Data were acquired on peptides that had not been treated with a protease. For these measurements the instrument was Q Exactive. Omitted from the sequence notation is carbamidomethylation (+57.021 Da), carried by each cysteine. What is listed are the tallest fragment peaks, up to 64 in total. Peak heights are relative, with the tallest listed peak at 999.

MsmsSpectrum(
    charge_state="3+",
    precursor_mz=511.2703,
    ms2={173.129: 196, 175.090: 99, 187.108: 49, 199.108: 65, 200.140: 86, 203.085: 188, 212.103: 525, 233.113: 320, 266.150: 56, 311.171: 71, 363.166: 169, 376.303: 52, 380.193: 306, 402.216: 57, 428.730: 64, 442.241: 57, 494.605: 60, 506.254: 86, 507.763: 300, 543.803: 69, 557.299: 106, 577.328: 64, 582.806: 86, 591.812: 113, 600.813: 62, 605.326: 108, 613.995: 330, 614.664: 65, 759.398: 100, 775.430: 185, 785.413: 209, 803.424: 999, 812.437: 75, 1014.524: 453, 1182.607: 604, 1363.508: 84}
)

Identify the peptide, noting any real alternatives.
{"MAFRVPTPNVSVVD": "99%"}

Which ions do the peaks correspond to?
175.090 [a2], 187.108 [VS internal], 199.108 [PT internal], 203.085 [b2], 212.103 [PN internal], 233.113 [y2], 311.171 [PNV internal], 402.216 [b7++], 506.254 [b4], 507.763 [b9++], 557.299 [b10++], 577.328 [a5], 591.812 [b11-H2O++], 600.813 [b11++], 605.326 [b5], 775.430 [a7], 785.413 [b7-H2O], 803.424 [b7], 1014.524 [b9], 1182.607 [b11-H2O]

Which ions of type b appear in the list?
b2, b4, b5, b7, b9, b10 and b11.

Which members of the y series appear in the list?
y2.